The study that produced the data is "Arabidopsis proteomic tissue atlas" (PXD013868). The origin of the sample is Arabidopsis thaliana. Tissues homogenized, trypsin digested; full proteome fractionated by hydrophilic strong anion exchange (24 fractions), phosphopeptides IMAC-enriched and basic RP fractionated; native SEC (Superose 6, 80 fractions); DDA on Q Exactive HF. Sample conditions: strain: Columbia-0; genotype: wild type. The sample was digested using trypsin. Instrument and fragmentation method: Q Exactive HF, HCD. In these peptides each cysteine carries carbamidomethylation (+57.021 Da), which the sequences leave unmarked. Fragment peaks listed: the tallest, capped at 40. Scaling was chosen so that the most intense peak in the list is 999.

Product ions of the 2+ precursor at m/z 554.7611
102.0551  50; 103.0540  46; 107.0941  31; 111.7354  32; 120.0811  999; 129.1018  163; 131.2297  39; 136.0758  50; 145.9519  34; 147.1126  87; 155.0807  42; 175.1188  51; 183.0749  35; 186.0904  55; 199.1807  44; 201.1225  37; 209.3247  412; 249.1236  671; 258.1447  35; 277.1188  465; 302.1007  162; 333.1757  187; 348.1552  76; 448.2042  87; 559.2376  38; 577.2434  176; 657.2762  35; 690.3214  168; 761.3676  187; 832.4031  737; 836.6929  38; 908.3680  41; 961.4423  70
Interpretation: FEAALEN[Deamidated]GEK
Probability: 0.99
Other candidates: none found
Mods: deamidation on N7 | Elemental formula: C48H73N11O19 | Theoretical neutral mass: 1107.5084 Da | Intensity explained: 78% | Bonds covered: 8 of 9 | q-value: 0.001 | Residues the ladder does not order: G8-E9
Identified fragments: [(102.0551, "E immonium"), (120.0811, "F immonium"), (129.1018, "y1-H2O"), (147.1126, "y1"), (249.1236, "a2"), (258.1447, "y2-H2O"), (277.1188, "b2"), (333.1757, "y3"), (348.1552, "b3"), (448.2042, "y4"), (559.2376, "y5-H2O"), (577.2434, "y5"), (690.3214, "y6"), (761.3676, "y7"), (832.4031, "y8"), (961.4423, "y9")]